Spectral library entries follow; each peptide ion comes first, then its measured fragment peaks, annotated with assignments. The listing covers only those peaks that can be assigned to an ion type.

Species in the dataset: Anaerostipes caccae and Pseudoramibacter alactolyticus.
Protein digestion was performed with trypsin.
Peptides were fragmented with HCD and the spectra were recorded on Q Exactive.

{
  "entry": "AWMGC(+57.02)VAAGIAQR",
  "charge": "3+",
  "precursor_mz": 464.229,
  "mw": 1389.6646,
  "MZ": [101.071, 133.043, 143.118, 159.091, 171.113, 175.119, 200.102, 230.129, 258.124, 349.099, 374.214, 389.165, 487.297, 544.321, 606.214, 615.358, 686.392, 705.279, 785.452],
  "y": [140, 111, 388, 169, 165, 305, 134, 251, 397, 160, 643, 95, 179, 962, 193, 999, 492, 123, 131],
  "label": ["imm(Q)", "imm(C(cam))", "VA-CO internal", "imm(W)", "VA internal", "y1+", "AQ internal", "a2+", "b2+", "MGC(+57.02) internal", "y3+", "b3+", "y4+", "y5+", "b5+", "y6+", "y7+", "b6+", "y8+"]
}
How sure: secure, 99%